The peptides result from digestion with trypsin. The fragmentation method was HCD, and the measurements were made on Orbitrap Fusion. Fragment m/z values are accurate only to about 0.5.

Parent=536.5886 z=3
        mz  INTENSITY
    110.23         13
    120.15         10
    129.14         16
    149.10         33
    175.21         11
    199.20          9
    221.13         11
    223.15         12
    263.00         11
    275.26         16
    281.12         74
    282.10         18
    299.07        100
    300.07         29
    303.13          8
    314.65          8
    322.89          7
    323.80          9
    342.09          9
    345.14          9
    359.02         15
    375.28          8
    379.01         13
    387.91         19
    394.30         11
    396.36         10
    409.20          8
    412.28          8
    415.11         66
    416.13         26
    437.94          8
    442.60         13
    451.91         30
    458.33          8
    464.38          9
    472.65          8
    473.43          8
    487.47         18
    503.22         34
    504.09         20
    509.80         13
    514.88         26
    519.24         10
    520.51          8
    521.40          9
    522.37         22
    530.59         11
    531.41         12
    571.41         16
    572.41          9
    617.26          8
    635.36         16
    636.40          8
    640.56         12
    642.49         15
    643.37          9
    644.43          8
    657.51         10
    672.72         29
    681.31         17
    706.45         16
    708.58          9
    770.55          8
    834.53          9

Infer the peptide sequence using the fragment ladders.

Precursor at m/z 536.5886 and 3+, hence neutral mass 1606.744 Da.

y-ion series, C-terminus onward, starting at 19.018 (water plus a proton):
y1 175.21: +156.19 = R
y3 375.28: +200.07 = a gap, perhaps A + E, or C + P, or L/I + S, or T + V
y4 522.37: +147.09 = a gap consistent with F, or M(+15.99)
y5 635.36: +112.99 = L/I
y6 706.45: +71.09 = A
y7 834.53: +128.08 = K/Q
What is left from the last y ion to MH+: 773.22 = an unassigned stretch

The b ladder begins at 1.007 (a proton) and is read from the N-terminus:
b2 275.26: +274.25 = a gap consistent with H + H
b3 412.28: +137.02 = H

b 412.28 plus y 834.53 differs from the neutral mass plus two protons by 361.95 = an unassigned stretch

These steps get as far as [274.25 Da]H[361.95 Da](K/Q)AL[147.09 Da][200.07 Da]R, leaving the gaps open. L stands for leucine or isoleucine, which have the same mass.

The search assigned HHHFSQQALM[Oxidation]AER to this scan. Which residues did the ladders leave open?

274.25 Da is HH, whose residues add up to 274.118.
361.95 Da is FSQ, whose residues add up to 362.159.
147.09 Da is M[Oxidation], whose residues add up to 147.035.
200.07 Da is AE, whose residues add up to 200.080.
Peptide mass: 1606.742 Da (calculated).

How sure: very strong
Assignments: {"451.91": "b7^2", "522.37": "y4", "387.91": "b6^2", "487.47": "b8^2", "275.26": "b2", "635.36": "y5", "706.45": "y6", "110.23": "Imm-H", "175.21": "y1", "394.30": "b3-18", "120.15": "Imm-F", "834.53": "y7", "323.80": "b5^2", "636.40": "y5 iso1", "412.28": "b3", "375.28": "y3"}